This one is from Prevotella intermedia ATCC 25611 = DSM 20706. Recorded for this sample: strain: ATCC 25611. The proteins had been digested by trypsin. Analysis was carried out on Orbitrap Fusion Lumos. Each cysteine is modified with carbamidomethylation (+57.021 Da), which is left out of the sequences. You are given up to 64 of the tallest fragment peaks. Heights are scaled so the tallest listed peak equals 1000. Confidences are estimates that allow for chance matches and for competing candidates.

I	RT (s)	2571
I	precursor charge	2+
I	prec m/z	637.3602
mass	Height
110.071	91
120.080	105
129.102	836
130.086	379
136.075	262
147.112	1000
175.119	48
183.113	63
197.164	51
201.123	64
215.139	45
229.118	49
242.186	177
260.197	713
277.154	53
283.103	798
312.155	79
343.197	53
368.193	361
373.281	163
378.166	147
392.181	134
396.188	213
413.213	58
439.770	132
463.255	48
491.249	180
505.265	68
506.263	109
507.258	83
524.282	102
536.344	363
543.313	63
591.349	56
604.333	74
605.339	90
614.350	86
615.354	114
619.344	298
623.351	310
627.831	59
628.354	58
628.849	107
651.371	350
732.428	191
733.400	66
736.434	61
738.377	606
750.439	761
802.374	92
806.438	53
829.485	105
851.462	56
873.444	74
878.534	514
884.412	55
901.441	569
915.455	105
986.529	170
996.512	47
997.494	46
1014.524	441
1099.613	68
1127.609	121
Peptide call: [-18.0106]-EGNLKVDYLLK, medium
Neutral mass: 1272.706 Da
Explained peaks: 129.10 -> y1-H2O | 130.09 -> y1-NH3 | 136.08 -> immonium Y | 147.11 -> y1 | 242.19 -> y2-H2O | 260.20 -> y2 | 277.15 -> internal YL | 283.10 -> b3 | 343.20 -> internal KVD | 368.19 -> a4 | 373.28 -> y3 | 378.17 -> internal VDY | 392.18 -> internal DYL | 396.19 -> b4 | 439.77 -> y7(2+) | 491.25 -> internal VDYL | 505.27 -> internal DYLL | 506.26 -> internal KVDY | 507.26 -> b5-NH3 | 524.28 -> b5 | 536.34 -> y4 | 605.34 -> b6-H2O | 623.35 -> b6 | 628.35 -> precursor-H2O(2+) | 628.85 -> precursor-NH3(2+) | 651.37 -> y5 | 732.43 -> y6-H2O | 738.38 -> b7 | 750.44 -> y6 | 873.44 -> a8 | 878.53 -> y7 | 884.41 -> b8-NH3 | 901.44 -> b8 | 986.53 -> a9 | 996.51 -> b9-H2O | 997.49 -> b9-NH3 | 1014.52 -> b9 | 1099.61 -> a10 | 1127.61 -> b10